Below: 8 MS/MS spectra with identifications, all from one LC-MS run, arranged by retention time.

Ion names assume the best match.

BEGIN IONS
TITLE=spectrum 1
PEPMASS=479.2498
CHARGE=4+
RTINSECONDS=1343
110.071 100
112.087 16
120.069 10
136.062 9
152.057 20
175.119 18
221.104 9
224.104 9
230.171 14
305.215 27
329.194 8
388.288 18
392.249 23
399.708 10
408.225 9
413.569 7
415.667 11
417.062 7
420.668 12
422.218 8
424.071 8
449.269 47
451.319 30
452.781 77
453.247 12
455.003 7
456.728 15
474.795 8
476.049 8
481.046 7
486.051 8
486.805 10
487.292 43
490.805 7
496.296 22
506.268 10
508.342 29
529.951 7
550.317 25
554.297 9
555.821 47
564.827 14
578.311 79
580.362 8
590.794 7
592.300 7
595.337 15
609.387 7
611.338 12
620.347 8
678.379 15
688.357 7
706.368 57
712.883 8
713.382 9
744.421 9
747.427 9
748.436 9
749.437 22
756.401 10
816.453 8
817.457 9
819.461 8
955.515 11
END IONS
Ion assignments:
mz,ion
451.32,y1 +K[TMTpro]
580.36,y2 +E
452.78,y5 2+ +PAR
392.25,b1 +[TMTpro]-S
449.27,b2 +G
578.31,b3 +E
706.37,b4 +Q
422.22,b5 2+ +H
487.29,y6-H3PO4 2+
555.82,y7-H3PO4 2+
712.88,y10-H3PO4 2+
688.36,b4-H2O
456.73,b6-H3PO4 2+
550.32,a3
678.38,a4
110.07,immonium H
112.09,immonium R-NH3
305.22,whole tag
713.38,y10-H3PO4 2+ 13C
Top hit: [TMTpro]-SGEQHS[Phospho]PAREK[TMTpro] (secure)
Calculated mass: 1912.9653 Da | Protein's organism: Homo sapiens

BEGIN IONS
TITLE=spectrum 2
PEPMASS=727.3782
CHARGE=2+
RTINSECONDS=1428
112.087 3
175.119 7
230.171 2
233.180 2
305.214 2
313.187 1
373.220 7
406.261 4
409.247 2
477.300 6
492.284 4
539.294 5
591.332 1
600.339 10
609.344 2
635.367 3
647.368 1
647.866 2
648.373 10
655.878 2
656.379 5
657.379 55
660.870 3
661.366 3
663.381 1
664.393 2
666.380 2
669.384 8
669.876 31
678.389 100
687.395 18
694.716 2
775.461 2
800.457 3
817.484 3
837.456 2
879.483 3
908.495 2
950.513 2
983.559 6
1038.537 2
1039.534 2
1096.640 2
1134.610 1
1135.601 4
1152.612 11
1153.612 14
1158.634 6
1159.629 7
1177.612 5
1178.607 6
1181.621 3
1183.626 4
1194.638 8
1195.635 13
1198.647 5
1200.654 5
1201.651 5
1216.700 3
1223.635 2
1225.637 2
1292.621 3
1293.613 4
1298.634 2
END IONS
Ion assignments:
mz,ion
175.12,y1 +R
373.22,y3 +PT
406.26,b1 +[TMTpro]-T
477.30,b2 +A
817.48,b5 +PSR
409.25,b5 2+
539.29,y5-H3PO4
879.48,y8-H3PO4
950.51,y9-H3PO4
800.46,b5-NH3
983.56,b7-H3PO4
492.28,b7-H3PO4 2+
591.33,b9-H3PO4 2+
678.39,parent-H3PO4 2+
112.09,immonium R-NH3
305.21,whole tag
Top hit: [TMTpro]-TAPSRPS[Phospho]PTR (secure)
Calculated mass: 1452.7411 Da | Protein's organism: Homo sapiens | Peptide ends: one end was not made by the enzyme

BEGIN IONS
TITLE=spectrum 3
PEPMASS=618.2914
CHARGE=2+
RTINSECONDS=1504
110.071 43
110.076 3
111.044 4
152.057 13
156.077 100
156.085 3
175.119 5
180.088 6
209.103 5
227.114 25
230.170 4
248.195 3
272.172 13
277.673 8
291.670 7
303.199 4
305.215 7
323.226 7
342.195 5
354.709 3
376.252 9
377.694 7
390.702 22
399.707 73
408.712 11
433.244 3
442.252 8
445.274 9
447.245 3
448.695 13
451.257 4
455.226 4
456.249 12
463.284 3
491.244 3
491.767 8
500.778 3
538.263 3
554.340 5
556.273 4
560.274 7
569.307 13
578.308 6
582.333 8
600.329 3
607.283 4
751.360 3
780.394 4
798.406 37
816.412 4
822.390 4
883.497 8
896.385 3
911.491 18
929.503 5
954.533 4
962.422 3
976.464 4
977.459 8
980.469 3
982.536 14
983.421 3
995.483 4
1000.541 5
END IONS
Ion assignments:
mz,ion
156.08,y1 +H
227.11,y2 +A
455.23,y4 +DL
556.27,y5 +T
376.25,b1 +[TMTpro]-A
896.39,b5
448.70,b5 2+
209.10,y2-H2O
538.26,y5-H2O
445.27,b2-H3PO4
582.33,b3-H3PO4
342.20,b4-H3PO4 2+
798.41,b5-H3PO4
399.71,b5-H3PO4 2+
911.49,b6-H3PO4
456.25,b6-H3PO4 2+
982.54,b7-H3PO4
491.77,b7-H3PO4 2+
569.31,parent-H3PO4 2+
110.07,immonium H
305.22,whole tag
Top hit: [TMTpro]-AS[Phospho]HTDLAH (probable) / [TMTpro]-ASHT[Phospho]DLAH (outside chance)
These differ only in where the modification sits.
Calculated mass: 1234.5668 Da | Peptide ends: one end was not made by the enzyme

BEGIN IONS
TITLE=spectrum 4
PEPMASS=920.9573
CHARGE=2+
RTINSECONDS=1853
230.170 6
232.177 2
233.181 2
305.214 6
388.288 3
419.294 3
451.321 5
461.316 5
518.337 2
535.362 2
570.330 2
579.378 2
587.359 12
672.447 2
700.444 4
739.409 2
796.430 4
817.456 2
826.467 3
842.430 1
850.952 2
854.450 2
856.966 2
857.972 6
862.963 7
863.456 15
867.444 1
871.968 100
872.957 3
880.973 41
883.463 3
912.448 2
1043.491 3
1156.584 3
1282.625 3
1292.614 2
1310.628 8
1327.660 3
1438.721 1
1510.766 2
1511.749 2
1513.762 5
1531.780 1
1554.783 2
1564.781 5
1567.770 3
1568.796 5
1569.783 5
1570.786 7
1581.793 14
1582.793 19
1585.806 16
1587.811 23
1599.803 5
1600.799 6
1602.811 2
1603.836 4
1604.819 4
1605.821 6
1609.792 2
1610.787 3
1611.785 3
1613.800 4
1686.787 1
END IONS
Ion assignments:
mz,ion
451.32,y1 +K[TMTpro]
579.38,y2 +Q
739.41,y3 +C[Carbamidomethyl]
796.43,y4 +G
883.46,y5 +S
1043.49,y6 +C[Carbamidomethyl]
1156.58,y7 +L
461.32,b1 +[TMTpro]-R
518.34,b2 +G
1282.63,y9-H3PO4
587.36,b3-H3PO4
700.44,b4-H3PO4
1292.61,b9-H3PO4
871.97,parent-H3PO4 2+
912.45,parent-NH3 2+
305.21,whole tag
Top hit: [TMTpro]-RGS[Phospho]LC[Carbamidomethyl]SGC[Carbamidomethyl]QK[TMTpro] (secure)
Calculated mass: 1839.8982 Da | Protein's organism: Homo sapiens

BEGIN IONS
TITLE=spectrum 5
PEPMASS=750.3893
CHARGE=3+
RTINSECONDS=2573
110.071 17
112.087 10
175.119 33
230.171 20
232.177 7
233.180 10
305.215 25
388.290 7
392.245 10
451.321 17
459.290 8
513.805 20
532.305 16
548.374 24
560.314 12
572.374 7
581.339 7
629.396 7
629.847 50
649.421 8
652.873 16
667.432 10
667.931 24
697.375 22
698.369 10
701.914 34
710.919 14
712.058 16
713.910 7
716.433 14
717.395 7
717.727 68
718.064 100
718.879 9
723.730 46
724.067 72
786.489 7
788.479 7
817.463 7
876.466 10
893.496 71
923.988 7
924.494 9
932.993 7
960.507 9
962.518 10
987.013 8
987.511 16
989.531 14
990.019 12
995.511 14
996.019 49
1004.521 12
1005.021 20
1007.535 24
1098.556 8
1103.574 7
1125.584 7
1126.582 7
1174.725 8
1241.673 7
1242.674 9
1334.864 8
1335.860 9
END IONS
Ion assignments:
mz,ion
175.12,y1 +R
560.31,y5
697.38,y6 +H
893.50,y8 +PV
459.29,b2 +[TMTpro]-PG
572.37,b3 +L
629.40,b4 +G
716.43,b5 +S
513.81,b8 2+ +PGR
876.47,y8-NH3
962.52,y9-H3PO4
1125.58,y10-H3PO4
629.85,b10-H3PO4 2+
717.73,parent-H3PO4 3+
110.07,immonium H
112.09,immonium R-NH3
305.22,whole tag
718.06,parent-H3PO4 3+ 13C
1126.58,y10-H3PO4 13C
Top hit: [TMTpro]-PGLGSPGRYS[Phospho]PVHGSQLR (secure)
Calculated mass: 2248.1439 Da | Protein's organism: Homo sapiens

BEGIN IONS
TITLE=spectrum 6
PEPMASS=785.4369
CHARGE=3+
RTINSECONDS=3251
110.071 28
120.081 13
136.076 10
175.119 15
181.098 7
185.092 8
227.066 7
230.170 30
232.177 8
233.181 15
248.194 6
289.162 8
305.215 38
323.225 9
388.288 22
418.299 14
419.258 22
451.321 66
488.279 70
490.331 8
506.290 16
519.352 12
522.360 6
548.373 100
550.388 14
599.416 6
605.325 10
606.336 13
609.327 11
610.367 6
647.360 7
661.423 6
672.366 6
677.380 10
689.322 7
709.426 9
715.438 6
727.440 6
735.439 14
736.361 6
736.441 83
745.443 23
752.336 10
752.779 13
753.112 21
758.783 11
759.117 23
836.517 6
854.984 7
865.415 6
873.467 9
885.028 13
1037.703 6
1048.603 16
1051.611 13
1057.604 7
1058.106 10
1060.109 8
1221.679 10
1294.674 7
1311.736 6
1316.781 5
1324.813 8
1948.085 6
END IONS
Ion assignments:
mz,ion
451.32,y1 +K[TMTpro]
548.37,y2 +P
1037.70,y4 +GK[TMTpro]
519.35,y4 2+
1324.81,y7 +GTE
736.44,y8 2+ +F
885.03,y11 2+ +PSL
419.26,b1 +[TMTpro]-N
727.44,y8-H2O 2+
488.28,b2-H3PO4
672.37,b4-H3PO4
752.34,b4-H2O
865.42,b5-H2O
854.98,b11-H3PO4 2+
752.78,parent-H3PO4 3+
185.09,internal PS
490.33,internal GK[TMTpro]
120.08,immonium F
305.22,whole tag
753.11,parent-H3PO4 3+ 13C
Top hit: [TMTpro]-NS[Phospho]PSLFGTEGK[TMTpro]PK[TMTpro] (secure)
Calculated mass: 2353.2864 Da | Protein's organism: Homo sapiens | Peptide ends: one end was not made by the enzyme

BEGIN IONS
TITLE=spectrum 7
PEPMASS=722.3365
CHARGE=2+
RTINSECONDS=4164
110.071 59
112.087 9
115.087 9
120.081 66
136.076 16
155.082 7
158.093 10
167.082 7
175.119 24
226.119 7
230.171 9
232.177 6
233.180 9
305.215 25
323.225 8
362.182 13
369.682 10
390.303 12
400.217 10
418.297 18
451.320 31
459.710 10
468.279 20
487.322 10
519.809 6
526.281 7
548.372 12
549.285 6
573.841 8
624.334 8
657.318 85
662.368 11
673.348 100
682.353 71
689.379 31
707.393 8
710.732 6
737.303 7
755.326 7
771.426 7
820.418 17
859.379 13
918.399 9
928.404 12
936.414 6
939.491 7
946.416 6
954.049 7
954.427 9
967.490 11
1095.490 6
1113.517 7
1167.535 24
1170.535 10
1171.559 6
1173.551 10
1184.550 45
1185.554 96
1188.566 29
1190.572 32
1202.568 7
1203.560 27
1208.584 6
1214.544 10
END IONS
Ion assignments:
mz,ion
175.12,y1 +R
526.28,y4 +FFG
657.32,y5 +M
859.38,y7 +SD
418.30,b1 +[TMTpro]-I
918.40,b5
158.09,y1-NH3
362.18,y3-NH3
755.33,y6-NH3
928.40,y8-H3PO4
487.32,b2-H3PO4
689.38,b4-H3PO4
820.42,b5-H3PO4
967.49,b6-H3PO4
390.30,a1
673.35,parent-H3PO4 2+
112.09,immonium R-NH3
120.08,immonium F
305.22,whole tag
Top hit: [TMTpro]-IS[Phospho]SDMFFGR (secure)
Calculated mass: 1442.6590 Da | Protein's organism: Homo sapiens | Peptide ends: one end was not made by the enzyme

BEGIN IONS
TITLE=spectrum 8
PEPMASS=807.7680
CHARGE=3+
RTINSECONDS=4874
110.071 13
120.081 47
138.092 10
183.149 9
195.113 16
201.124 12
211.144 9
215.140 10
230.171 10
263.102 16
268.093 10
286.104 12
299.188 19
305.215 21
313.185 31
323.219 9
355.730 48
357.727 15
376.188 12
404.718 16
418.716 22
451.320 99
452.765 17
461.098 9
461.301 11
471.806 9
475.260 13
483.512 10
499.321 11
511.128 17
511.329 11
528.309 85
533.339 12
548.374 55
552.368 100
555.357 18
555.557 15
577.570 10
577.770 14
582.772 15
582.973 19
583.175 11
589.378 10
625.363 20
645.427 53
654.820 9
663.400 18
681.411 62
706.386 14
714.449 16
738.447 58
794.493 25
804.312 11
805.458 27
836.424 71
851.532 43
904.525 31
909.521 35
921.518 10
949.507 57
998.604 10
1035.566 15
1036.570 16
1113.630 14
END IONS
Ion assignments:
mz,ion
451.32,y1 +K[TMTpro]
552.37,y2 +T
681.41,y3 +E
794.49,y4 +L
909.52,y5 +D
836.42,b5
949.51,b6 +L
663.40,y3-H2O
528.31,b3-H3PO4
625.36,b4-H3PO4
738.45,b5-H3PO4
851.53,b6-H3PO4
998.60,b7-H3PO4
1113.63,b8-H3PO4
921.52,a6
183.15,internal PL-CO
211.14,internal PL
215.14,internal TL
263.10,internal FD
376.19,internal LFD
120.08,immonium F
305.22,whole tag
Top hit: [TMTpro]-PGS[Phospho]PLLFDSTLDLETK[TMTpro] (secure)
Calculated mass: 2420.2737 Da | Protein's organism: Homo sapiens

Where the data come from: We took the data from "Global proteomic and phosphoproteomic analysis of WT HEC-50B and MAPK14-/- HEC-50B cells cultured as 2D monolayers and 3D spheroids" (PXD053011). The sample under study is from Homo sapiens. Recorded for this sample: strain: HEC-50B; material: cells; time: 12 days culture; extract: phosphopeptides (Fe-NTA enrichment); mixed conditions: wild type and MAPK14 knockout, 2D monolayer and 3D spheroid; fraction: 3. The protein sample was treated with trypsin for digestion. Setup: Orbitrap Exploris 480, HCD.